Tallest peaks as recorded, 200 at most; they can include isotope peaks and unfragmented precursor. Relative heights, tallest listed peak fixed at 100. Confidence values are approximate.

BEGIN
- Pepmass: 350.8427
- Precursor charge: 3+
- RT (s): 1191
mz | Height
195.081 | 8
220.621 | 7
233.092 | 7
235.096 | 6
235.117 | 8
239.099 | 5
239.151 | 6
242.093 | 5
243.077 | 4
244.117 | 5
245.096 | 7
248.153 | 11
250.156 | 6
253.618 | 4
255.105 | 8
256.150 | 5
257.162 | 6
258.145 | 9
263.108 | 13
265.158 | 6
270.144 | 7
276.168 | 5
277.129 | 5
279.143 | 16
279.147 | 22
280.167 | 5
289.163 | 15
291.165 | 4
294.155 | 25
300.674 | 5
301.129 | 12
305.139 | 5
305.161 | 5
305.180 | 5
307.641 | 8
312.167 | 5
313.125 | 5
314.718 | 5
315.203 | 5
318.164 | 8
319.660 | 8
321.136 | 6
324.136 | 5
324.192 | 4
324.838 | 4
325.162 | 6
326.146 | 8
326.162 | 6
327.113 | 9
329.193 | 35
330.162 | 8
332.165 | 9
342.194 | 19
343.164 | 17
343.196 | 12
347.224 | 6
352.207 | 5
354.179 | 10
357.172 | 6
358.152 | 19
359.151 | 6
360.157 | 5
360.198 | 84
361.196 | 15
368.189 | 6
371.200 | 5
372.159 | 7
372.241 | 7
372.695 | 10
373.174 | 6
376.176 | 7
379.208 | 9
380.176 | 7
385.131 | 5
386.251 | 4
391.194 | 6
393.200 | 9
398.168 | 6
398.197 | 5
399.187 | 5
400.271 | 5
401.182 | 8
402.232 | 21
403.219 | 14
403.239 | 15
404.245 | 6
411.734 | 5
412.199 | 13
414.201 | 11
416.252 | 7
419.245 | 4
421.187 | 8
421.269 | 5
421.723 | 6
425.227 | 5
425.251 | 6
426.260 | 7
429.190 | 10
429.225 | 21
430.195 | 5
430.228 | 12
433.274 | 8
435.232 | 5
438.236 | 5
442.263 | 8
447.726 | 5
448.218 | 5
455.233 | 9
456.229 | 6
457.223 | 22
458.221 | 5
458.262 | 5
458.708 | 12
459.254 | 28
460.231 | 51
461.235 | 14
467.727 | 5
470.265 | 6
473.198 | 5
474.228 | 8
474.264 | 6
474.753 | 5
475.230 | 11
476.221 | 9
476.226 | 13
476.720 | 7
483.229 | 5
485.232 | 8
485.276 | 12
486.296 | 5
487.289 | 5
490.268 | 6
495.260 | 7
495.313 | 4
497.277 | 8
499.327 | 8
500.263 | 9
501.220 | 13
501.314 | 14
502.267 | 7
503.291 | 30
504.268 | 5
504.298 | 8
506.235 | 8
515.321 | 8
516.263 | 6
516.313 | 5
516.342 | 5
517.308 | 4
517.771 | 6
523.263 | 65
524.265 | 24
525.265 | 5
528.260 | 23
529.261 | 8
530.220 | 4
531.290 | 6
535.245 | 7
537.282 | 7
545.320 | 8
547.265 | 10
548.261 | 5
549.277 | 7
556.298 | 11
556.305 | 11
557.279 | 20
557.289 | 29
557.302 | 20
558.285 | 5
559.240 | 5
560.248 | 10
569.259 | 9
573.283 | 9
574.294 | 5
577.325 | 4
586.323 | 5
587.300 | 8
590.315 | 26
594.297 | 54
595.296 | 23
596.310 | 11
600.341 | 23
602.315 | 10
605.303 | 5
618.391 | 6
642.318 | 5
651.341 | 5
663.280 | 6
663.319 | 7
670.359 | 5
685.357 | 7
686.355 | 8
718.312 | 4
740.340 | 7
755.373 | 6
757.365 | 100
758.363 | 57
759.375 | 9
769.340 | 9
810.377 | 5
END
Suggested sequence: VGHYAYANR, confident, 99%
Modified residues: none | Calculated monoisotopic mass: 1049.5043 Da | Mass error: +1.9 ppm | Matched intensity: 29% | Cleavages seen: 6 of 8 | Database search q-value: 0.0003 | Neutral mass: 1049.506 Da | Residues whose order the peaks leave open: G2-H3, N8-R9
Matched peaks:
253.618  y4-17^2
289.163  y2
294.155  b3
358.152  int(GHY)
360.198  y3
429.190  int(GHYA)
429.225  a4
430.195  int(GHYA) 13C
430.228  a4 13C
457.223  b4
476.226  y8^2
500.263  a5
506.235  y4-17
523.263  y4
524.265  y4 13C
525.265  y4 13C2
528.260  b5
529.261  b5 13C
594.297  y5
595.296  y5 13C
740.340  y6-17
757.365  y6
758.363  y6 13C

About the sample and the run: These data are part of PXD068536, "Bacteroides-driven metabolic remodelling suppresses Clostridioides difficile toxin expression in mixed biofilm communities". Species: Phocaeicola dorei CL02T00C15. Experimental condition: strain: CL02T00C15; medium: SAB+ broth. Digestion of the proteins employed trypsin. The spectra were recorded on timsTOF Pro.